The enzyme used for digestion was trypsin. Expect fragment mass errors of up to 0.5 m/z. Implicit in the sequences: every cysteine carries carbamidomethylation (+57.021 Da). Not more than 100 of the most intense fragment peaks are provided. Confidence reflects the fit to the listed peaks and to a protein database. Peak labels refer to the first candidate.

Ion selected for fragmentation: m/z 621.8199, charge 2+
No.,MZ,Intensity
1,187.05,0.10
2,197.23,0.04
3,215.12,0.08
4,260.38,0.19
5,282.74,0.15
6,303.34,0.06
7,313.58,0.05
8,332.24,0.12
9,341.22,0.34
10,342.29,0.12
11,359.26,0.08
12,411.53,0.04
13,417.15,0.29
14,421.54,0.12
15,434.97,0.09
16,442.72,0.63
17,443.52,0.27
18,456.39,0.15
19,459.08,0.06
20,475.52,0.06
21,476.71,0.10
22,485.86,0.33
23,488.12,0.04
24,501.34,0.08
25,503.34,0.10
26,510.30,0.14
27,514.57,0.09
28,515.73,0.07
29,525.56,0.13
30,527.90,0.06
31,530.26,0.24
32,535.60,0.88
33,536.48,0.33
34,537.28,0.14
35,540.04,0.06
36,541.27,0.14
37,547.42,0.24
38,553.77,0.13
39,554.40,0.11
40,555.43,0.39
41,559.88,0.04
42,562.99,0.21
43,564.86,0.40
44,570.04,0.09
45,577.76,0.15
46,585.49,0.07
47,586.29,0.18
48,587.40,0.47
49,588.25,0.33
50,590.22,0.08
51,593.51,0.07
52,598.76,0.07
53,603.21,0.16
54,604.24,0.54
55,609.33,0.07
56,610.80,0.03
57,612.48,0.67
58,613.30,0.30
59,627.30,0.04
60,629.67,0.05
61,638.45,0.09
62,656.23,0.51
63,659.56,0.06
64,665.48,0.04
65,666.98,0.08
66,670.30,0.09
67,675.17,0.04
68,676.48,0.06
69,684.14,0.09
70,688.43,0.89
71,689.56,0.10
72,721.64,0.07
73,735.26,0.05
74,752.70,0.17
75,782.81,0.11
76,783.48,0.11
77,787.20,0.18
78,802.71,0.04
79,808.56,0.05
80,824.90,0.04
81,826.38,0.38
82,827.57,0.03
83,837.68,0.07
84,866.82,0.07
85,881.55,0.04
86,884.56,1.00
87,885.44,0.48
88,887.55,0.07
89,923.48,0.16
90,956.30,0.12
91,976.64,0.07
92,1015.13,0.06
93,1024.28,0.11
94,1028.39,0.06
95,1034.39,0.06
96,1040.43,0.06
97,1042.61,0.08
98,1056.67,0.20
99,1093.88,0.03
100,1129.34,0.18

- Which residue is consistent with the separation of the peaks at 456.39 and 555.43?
  The residue matching the gap of 99.04 is valine (V), residue mass 99.07.

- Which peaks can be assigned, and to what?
  303.34  y(2)+ +QR
417.15  y(3)+ +N
530.26  y(4)+ +L
587.40  y(5)+ +G
688.43  y(6)+ +T
787.20  y(7)+ +V
884.56  y(8)+ +P
442.72  y(8)++
535.60  y(9)++ +W
593.51  y(10)++ +D
359.26  b(3)+ +GDW
456.39  b(4)+ +P
555.43  b(5)+ +V
656.23  b(6)+ +T
826.38  b(8)+ +GL
670.30  y(6)-H2O+
341.22  b(3)-H2O+
638.45  b(6)-H2O+
808.56  b(8)-H2O+
923.48  b(9)-NH3+
612.48  precursor-H2O++
689.56  y(6)+ iso1
827.57  b(8)+ iso1
885.44  y(8)+ iso1

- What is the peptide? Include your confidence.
  GDWPVTGLNQR (near certain, 99%)

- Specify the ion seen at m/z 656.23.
  The ion at m/z 656.23 is b(6)+, corresponding to the first 6 residues (GDWPVT), charge 1+.

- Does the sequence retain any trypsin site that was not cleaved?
  Zero missed sites.